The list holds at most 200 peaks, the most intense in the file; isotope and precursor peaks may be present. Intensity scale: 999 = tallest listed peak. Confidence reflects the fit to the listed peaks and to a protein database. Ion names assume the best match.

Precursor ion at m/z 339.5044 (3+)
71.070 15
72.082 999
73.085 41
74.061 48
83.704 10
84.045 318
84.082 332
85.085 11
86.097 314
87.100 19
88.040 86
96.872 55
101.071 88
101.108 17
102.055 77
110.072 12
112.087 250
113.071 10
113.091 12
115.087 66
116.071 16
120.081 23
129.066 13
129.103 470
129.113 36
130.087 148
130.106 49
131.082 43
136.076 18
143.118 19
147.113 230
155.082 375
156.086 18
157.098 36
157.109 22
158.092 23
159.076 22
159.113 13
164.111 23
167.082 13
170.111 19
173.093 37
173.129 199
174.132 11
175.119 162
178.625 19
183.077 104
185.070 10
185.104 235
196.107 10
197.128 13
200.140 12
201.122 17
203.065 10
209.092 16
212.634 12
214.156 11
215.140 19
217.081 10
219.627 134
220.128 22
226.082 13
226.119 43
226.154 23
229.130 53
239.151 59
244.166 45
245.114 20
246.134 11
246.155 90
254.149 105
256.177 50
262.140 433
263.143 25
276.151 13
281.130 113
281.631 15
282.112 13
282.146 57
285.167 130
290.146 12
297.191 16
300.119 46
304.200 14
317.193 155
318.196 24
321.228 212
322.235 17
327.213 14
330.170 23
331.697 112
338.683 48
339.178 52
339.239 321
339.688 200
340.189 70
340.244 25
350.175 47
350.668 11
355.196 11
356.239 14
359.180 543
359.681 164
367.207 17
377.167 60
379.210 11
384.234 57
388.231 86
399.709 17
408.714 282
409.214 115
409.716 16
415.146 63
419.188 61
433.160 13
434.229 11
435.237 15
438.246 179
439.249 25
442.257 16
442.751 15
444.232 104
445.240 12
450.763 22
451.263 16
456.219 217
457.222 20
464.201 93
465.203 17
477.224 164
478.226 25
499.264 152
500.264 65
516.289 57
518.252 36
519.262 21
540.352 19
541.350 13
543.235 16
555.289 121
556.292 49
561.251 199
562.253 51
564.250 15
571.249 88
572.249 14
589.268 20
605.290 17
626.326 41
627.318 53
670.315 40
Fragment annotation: 72.08 (V immonium) | 73.09 (V immonium isotope) | 74.06 (y(1)^2) | 84.05 (E-18 immonium) | 84.08 (K-17 immonium) | 85.09 (K-17 immonium isotope) | 88.04 (D immonium) | 101.11 (K immonium) | 102.06 (a(1)) | 112.09 (R-17 immonium) | 113.09 (R-17 immonium isotope) | 129.10 (y(1)-18) | 129.11 (R immonium) | 130.09 (y(1)-17) | 130.11 (y(1)-18 isotope) | 147.11 (y(1)) | 173.09 (a(2)) | 183.08 (b(2)-18) | 219.63 (b(4)-18^2) | 220.13 (b(4)-18^2 isotope) | 245.11 (y(2)-17) | 262.14 (y(2)) | 263.14 (y(2) isotope) | 281.13 (y(5)^2) | 281.63 (y(5)^2 isotope) | 282.15 (b(3)-18) | 300.12 (internal PSD) | 327.21 (internal AVR) | 350.18 (y(6)-18^2) | 350.67 (y(6)-17^2) | 359.18 (y(6)^2) | 359.68 (y(6)^2 isotope) | 377.17 (y(3)) | 399.71 (y(7)-18^2) | 408.71 (y(7)^2) | 409.21 (y(7)^2 isotope) | 409.72 (y(7)^2 2nd isotope) | 415.15 (internal PSDD) | 438.25 (b(4)-18) | 439.25 (b(4)-18 isotope) | 444.23 (y(8)^2) | 456.22 (internal RPSD) | 457.22 (internal RPSD isotope) | 464.20 (y(4)) | 465.20 (y(4) isotope) | 561.25 (y(5)) | 562.25 (y(5) isotope)
Best match: EAVRPSDDK
Probability correct: 0.99
Theoretical neutral mass: 1015.4934 Da
Precursor error: -2.0 ppm
Matched intensity: 54%
Cleavages seen: 8 of 8
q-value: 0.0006
Observed mass: 1015.491 Da

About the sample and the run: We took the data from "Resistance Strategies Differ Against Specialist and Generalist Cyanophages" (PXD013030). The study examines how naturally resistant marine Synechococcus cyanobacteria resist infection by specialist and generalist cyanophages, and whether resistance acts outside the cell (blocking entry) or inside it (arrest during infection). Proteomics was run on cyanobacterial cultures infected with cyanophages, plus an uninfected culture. Experimental condition: organism: Synechococcus; treatment: cyanophage infection. Digestion enzyme: trypsin. How were the spectra acquired? On Q Exactive, using HCD.